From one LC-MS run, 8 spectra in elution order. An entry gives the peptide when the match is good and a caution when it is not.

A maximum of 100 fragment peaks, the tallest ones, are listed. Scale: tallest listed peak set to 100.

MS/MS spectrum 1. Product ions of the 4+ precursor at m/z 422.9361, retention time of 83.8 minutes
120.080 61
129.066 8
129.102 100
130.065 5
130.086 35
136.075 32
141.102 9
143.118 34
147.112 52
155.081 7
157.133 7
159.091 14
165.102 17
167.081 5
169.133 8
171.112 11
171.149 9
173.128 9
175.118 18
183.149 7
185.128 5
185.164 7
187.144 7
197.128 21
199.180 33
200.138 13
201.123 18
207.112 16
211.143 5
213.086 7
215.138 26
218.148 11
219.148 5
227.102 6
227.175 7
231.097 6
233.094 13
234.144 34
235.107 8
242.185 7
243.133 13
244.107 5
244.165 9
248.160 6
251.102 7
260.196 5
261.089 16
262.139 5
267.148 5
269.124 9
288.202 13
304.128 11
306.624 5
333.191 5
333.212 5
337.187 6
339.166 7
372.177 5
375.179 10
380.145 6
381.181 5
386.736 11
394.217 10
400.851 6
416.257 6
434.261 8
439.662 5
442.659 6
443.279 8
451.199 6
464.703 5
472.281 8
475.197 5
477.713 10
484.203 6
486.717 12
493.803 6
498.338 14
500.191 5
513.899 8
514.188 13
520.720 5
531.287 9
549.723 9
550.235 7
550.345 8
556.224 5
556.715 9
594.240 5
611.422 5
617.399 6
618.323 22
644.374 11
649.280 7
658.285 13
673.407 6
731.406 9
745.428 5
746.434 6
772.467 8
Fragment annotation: {"y1-H2O": 129.102, "y1-NH3": 130.086, "y1": 147.112, "a2": 233.094, "y2": 234.144, "b2": 261.089, "y3": 333.212, "y4": 434.261, "y8++": 451.199, "y9-H2O++": 477.713, "y9++": 486.717, "y12-H2O++": 649.280, "y12++": 658.285}
Ranked matches:
- MEIDDLASNVETVSK with a calcium ion in place of two protons (+37.947 Da) (unlocalised) [0.90]
Taxon: Mus musculus

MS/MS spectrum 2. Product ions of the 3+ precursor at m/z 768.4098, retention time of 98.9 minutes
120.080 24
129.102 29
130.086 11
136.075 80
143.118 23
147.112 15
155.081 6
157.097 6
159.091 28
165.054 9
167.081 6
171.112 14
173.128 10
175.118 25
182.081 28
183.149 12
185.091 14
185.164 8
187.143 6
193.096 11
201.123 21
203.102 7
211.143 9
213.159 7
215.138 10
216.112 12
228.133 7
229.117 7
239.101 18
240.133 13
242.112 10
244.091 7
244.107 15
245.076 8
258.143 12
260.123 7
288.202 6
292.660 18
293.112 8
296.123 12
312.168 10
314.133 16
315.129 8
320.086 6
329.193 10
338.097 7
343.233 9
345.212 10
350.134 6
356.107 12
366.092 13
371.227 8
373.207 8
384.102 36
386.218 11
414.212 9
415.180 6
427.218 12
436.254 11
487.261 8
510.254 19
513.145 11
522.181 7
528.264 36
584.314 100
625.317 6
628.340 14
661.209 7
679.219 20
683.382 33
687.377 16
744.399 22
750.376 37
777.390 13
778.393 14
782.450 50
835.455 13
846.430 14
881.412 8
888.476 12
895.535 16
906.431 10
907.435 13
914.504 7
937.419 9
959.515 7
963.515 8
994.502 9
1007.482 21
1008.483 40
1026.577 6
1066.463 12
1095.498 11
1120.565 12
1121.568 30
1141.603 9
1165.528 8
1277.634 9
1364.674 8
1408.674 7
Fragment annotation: {"a2": 157.097, "b2-H2O": 167.081, "y1": 175.118, "b2": 185.091, "y6++": 292.660, "b3-H2O": 296.123, "y3-NH3": 312.168, "b3": 314.133, "int. AQD": 315.129, "y3": 329.193, "b4": 427.218, "int. PPIQ": 436.254, "y5": 487.261, "b5-H2O": 510.254, "b5": 528.264, "y6": 584.314, "b6": 625.317, "y7": 683.382, "y8": 782.450, "b8": 835.455, "y17++": 888.476, "y9": 895.535, "b9": 963.515, "y10": 1026.577, "y11": 1141.603, "b12": 1277.634, "b13": 1408.674}
Ranked matches:
- PSEITPPIQAQDMIVVPSAPGR [0.90]
Chemical formula: C101H167N27O32S
Matched intensity: 32%
Taxon: Mus musculus
Cleavage: one end was not made by the enzyme

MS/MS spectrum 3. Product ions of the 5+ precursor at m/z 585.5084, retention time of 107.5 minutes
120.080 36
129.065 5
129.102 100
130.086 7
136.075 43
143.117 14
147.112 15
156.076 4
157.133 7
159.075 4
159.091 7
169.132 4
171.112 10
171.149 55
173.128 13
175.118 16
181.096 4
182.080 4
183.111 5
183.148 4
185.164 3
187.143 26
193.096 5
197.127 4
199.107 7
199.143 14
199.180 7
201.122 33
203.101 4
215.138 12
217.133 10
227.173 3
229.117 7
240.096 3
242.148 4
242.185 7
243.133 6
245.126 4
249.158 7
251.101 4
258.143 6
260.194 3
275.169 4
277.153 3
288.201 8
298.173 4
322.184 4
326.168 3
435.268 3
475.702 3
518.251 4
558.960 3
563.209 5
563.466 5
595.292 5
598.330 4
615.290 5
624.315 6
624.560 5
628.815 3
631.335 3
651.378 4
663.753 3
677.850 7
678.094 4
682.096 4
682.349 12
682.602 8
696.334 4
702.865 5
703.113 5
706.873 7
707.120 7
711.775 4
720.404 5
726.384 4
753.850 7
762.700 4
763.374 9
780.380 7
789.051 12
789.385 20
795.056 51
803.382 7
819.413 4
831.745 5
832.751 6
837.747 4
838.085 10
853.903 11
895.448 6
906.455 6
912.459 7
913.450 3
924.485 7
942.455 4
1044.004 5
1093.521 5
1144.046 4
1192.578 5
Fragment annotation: {"imm(F)": 120.080, "imm(Y)": 136.075, "a2": 171.149, "y1": 175.118, "b2": 199.143, "int. PTV": 298.173, "y2": 322.184, "y3": 435.268, "y4": 598.330, "y15+++": 615.290, "b12-NH3++": 651.378, "y5": 726.384, "y12++": 753.850, "y19+++": 762.700, "y20+++": 795.056, "y13++": 803.382, "y21+++": 837.747, "y21+++ 13C": 838.085, "y14++": 853.903, "y7": 912.459}
Ranked matches:
- VVTLKPTVLEHTVISLNEGEQYLFR with a calcium ion in place of two protons (+37.947 Da); the site is not settled [0.90]
Taxon: Mus musculus

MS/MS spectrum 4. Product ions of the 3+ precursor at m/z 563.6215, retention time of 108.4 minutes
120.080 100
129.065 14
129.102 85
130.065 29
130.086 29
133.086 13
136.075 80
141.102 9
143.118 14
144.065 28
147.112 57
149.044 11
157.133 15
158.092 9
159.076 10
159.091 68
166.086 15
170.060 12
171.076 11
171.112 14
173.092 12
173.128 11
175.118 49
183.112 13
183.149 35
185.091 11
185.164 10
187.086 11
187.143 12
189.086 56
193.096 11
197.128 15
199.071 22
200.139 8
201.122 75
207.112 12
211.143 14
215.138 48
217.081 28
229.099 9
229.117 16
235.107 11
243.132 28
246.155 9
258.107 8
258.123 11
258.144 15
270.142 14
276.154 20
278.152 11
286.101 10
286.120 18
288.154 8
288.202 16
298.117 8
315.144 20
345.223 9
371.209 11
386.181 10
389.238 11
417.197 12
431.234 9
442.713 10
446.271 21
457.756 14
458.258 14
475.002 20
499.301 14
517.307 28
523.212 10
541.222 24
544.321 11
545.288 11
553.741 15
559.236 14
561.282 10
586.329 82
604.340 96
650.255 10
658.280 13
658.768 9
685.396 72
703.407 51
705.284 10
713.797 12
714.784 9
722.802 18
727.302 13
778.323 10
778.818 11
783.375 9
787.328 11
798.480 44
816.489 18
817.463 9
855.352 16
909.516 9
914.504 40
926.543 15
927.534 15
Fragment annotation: -
Ranked matches: no peptide assigned

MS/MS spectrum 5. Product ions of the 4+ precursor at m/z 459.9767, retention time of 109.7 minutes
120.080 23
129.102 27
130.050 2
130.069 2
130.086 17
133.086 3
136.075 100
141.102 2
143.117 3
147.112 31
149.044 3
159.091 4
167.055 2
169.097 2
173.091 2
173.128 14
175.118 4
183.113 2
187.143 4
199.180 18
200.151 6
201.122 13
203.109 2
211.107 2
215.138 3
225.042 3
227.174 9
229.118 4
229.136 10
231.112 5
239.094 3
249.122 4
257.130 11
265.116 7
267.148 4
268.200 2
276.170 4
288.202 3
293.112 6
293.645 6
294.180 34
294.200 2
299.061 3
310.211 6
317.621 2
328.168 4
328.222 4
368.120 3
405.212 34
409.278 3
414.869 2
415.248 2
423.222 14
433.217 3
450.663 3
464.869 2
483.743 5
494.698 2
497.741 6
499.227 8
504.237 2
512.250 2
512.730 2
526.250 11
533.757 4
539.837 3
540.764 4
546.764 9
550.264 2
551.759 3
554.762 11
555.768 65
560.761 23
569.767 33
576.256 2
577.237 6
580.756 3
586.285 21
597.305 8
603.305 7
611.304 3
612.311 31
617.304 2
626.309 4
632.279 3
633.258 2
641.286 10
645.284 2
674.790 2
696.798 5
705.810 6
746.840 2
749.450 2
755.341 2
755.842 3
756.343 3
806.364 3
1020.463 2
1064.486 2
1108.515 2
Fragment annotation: {"imm(F)": 120.080, "y1-H2O": 129.102, "y1-NH3": 130.086, "imm(Y)": 136.075, "y1": 147.112, "int. TV-CO": 173.128, "int. TV-H2O": 183.113, "int. LT-CO": 187.143, "a2": 199.180, "int. TV": 201.122, "y3-H2O++": 203.109, "int. VE-H2O": 211.107, "int. LT": 215.138, "b2": 227.174, "int. VE": 229.118, "int. YE-CO": 265.116, "y2-H2O": 276.170, "int. YE": 293.112, "y4++": 293.645, "y2": 294.180, "b3-H2O": 310.211, "b3": 328.222, "y3-H2O": 405.212, "b4-H2O": 409.278, "y3": 423.222, "y4": 586.285, "y11-H2O++": 632.279, "y11++": 641.286, "y12-H2O++": 696.798, "y12++": 705.810, "y13++": 755.341, "y13++ 13C": 755.842, "y13++ 13C2": 756.343}
Ranked matches:
- ILTVEGLTEGSLYEFK, carrying a calcium ion in place of two protons (+37.947 Da) at an undetermined site [0.90]
Taxon: Mus musculus

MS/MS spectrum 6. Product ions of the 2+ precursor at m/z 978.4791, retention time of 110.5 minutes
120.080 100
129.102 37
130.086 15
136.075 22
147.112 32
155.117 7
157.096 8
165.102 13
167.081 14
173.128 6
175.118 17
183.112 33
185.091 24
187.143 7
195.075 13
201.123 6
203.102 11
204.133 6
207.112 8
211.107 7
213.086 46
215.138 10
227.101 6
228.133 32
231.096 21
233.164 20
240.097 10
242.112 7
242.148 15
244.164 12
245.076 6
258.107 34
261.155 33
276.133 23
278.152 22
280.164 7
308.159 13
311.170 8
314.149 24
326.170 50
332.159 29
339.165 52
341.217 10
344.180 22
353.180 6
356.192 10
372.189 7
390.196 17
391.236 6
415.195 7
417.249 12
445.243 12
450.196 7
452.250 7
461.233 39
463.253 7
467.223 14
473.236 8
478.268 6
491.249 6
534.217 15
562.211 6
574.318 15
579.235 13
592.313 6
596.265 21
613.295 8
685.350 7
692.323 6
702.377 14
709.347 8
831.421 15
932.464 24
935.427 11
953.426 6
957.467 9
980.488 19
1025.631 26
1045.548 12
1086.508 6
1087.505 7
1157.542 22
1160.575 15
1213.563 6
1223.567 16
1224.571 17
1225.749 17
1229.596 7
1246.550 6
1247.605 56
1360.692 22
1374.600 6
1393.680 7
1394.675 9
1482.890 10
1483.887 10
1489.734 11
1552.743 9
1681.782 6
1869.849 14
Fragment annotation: {"y1-H2O": 129.102, "y1-NH3": 130.086, "y1": 147.112, "y2": 204.133, "b2-NH3": 211.107, "b2": 228.133, "int. AEG-H2O": 240.097, "int. AEG": 258.107, "y3": 261.155, "int. LTE-H2O": 326.170, "b3-NH3": 339.165, "int. LTE": 344.180, "int. LQQ(-17.03)": 353.180, "b3": 356.192, "y4-H2O": 372.189, "y4": 390.196, "b4-NH3": 450.196, "y5": 461.233, "b4": 467.223, "y6": 574.318, "b5-NH3": 579.235, "b5": 596.265, "y7-NH3": 685.350, "b6-NH3": 692.323, "y7": 702.377, "b6": 709.347, "y8": 831.421, "y9": 932.464, "y10": 1045.548, "y11": 1160.575, "y12-H2O": 1229.596, "y12": 1247.605, "y13": 1360.692, "y14": 1489.734}
Ranked matches:
- NLQQ(-17.03)EISDLTEQIAEGGK [0.50]
- NLQ(-17.03)QEISDLTEQIAEGGK [0.20]
Positional isomers that this scan does not fully resolve.

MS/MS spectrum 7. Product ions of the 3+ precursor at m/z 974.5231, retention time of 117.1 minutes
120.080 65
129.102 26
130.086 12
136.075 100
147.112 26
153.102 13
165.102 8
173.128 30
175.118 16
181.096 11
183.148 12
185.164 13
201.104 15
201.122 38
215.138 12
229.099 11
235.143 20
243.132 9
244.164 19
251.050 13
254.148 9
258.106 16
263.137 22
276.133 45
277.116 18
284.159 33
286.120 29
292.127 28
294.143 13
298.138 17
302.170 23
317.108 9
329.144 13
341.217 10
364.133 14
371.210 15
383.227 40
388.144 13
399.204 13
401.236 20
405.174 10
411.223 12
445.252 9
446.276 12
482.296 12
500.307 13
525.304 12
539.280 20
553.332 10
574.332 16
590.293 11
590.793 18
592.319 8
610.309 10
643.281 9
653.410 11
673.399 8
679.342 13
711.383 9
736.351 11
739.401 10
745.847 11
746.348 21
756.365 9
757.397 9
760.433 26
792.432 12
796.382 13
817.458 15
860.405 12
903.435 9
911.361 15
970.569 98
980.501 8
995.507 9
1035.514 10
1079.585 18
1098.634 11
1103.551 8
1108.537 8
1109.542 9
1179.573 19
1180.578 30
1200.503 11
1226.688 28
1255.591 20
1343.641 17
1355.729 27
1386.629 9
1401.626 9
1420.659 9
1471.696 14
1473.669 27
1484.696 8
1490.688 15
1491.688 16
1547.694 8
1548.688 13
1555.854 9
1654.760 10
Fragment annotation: {"y1-H2O": 129.102, "y1-NH3": 130.086, "y1": 147.112, "a2": 173.128, "b2": 201.122, "int. AGE": 258.106, "b3-H2O": 284.159, "int. EPA": 298.138, "b3": 302.170, "b4-H2O": 383.227, "b4": 401.236, "int. PAEL": 411.223, "y3": 446.276, "b5-H2O": 482.296, "b5": 500.307, "int. PISVQ": 525.304, "int. PAELQ": 539.280, "b6-H2O": 553.332, "y4": 574.332, "y5": 673.399, "int. PISVQW": 711.383, "b8-H2O": 739.401, "b8": 757.397, "y6": 760.433, "y8": 970.569, "y9": 1098.634, "y11": 1226.688, "y12": 1355.729, "y14": 1555.854}
Ranked matches:
- SLTVVAGEPAELQASIEGAQPISVQWLK [0.99]
Chemical formula: C131H213N33O42
Matched intensity: 36%
Taxon: Mus musculus
Cleavage: one end was not made by the enzyme

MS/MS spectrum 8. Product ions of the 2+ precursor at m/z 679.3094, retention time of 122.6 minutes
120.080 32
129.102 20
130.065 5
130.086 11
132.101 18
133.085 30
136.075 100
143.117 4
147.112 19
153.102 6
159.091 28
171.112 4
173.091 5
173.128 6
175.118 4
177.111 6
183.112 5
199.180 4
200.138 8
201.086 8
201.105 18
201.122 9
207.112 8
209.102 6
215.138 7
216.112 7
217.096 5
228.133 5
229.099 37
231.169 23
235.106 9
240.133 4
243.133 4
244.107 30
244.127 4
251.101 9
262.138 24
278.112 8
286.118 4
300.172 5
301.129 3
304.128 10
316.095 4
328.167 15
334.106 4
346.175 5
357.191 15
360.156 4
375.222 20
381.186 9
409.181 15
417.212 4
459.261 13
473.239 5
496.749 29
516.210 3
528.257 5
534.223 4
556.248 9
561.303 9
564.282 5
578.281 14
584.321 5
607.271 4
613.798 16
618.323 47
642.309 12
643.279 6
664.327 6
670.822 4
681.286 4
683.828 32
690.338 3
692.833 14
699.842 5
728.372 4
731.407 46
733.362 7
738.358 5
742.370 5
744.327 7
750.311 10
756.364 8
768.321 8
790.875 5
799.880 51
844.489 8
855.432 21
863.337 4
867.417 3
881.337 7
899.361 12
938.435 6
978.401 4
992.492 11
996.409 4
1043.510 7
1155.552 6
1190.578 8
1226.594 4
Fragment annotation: {"imm(F)": 120.080, "y1": 132.101, "a2": 207.112, "b2-H2O": 217.096, "y2": 231.169, "b2": 235.106, "b3-H2O": 304.128, "b4-H2O": 417.212, "y4": 459.261, "b6": 681.286, "b7-H2O": 750.311, "b7": 768.321, "b8": 899.361, "b9-H2O": 978.401, "b9": 996.409}
Ranked matches:
- FSSLMDSMPMVL [0.90]
Chemical formula: C59H96N12O18S3
Matched intensity: 14%
Taxon: Mus musculus
Cleavage: one end was not made by the enzyme

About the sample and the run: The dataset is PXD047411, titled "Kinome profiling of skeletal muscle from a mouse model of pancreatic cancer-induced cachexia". The origin of the sample is Mus musculus. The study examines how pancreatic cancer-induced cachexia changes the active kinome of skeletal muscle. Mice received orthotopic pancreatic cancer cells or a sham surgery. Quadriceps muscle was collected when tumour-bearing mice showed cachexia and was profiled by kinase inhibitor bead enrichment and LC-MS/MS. Sample details: strain: C57BL/6J; material: quadriceps muscle; extract: multiplexed kinase inhibitor bead enrichment. Digest: trypsin. Instrument: Q Exactive HF; fragmentation: HCD.